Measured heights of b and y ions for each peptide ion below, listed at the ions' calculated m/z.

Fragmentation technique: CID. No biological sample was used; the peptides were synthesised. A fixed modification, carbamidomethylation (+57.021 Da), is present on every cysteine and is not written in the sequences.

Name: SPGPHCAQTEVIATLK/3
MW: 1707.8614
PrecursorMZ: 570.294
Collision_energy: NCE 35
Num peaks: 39
185.092 4 b2
238.616 1 b5²⁺
242.114 1 b3
260.197 2 y2
273.186 3 y5²⁺
318.632 2 b6²⁺
322.721 4 y6²⁺
339.166 1 b4
354.150 8 b7²⁺
361.245 10 y3
387.242 4 y7²⁺
418.179 40 b8²⁺
432.282 32 y4
437.766 25 y8²⁺
468.703 20 b9²⁺
476.225 6 b5
501.795 7 y9²⁺
533.225 100 b10²⁺
537.314 5 y10²⁺
545.366 78 y5
617.329 8 y11²⁺
636.256 4 b6
639.301 19 b12²⁺
644.434 99 y6
674.819 10 b13²⁺
685.858 3 y12²⁺
707.293 16 b7
762.896 27 y14²⁺
773.477 56 y7
811.422 2 y15²⁺
835.352 23 b8
874.524 54 y8
936.399 6 b9
1002.583 2 y9
1065.442 4 b10
1073.620 1 y10
1164.510 1 b11
1233.651 1 y11
1370.710 1 y12

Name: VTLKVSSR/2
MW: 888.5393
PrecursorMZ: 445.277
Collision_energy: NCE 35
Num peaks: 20
175.119 32 y1
201.123 17 b2
224.629 1 y4²⁺
262.151 10 y2
271.189 1 b5²⁺
288.677 18 y5²⁺
314.207 70 b3
314.705 28 b6²⁺
345.219 86 y6²⁺
349.183 60 y3
358.221 11 b7²⁺
395.743 100 y7²⁺
442.302 1 b4
448.251 21 y4
541.371 32 b5
576.346 79 y5
628.403 9 b6
689.430 68 y6
715.435 5 b7
790.478 6 y7

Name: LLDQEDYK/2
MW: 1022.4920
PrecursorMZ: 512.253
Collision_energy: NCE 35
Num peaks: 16
147.113 1 y1
227.175 17 b2
310.176 20 y2
341.656 1 y5²⁺
342.202 3 b3
399.169 1 y6²⁺
425.203 3 y3
455.711 2 y7²⁺
470.261 2 b4
554.246 4 y4
599.304 2 b5
682.304 7 y5
714.330 22 b6
797.331 100 y6
877.394 2 b7
910.415 7 y7

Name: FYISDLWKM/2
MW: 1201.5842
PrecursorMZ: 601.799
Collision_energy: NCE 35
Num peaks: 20
278.153 15 y2
289.162 1 y4²⁺
311.139 53 b2
346.675 1 y5²⁺
390.191 1 y6²⁺
424.223 12 b3
446.733 3 y7²⁺
464.233 10 y3
511.255 3 b4
527.274 7 b8²⁺
528.265 6 y8²⁺
577.317 7 y4
626.282 5 b5
692.344 10 y5
739.366 9 b6
779.376 60 y6
892.460 100 y7
925.445 41 b7
1053.540 18 b8
1055.523 4 y8

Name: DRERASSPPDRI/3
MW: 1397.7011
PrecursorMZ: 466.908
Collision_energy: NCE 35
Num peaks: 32
132.102 1 y1
201.093 1 b3²⁺
202.119 1 y3²⁺
250.645 1 y4²⁺
272.135 4 b2
279.143 9 b4²⁺
288.203 46 y2
299.171 18 y5²⁺
314.662 3 b5²⁺
342.687 1 y6²⁺
358.178 5 b6²⁺
401.178 4 b3
401.694 22 b7²⁺
403.230 5 y3
421.722 1 y8²⁺
450.220 4 b8²⁺
498.746 28 b9²⁺
500.283 33 y4
556.260 100 b10²⁺
564.294 13 y10²⁺
597.336 28 y5
628.316 1 b5
634.311 1 b11²⁺
642.344 1 y11²⁺
684.367 5 y6
715.348 1 b6
771.400 3 y7
802.380 1 b7
842.437 3 y8
996.486 1 b9
998.538 1 y9
1111.513 1 b10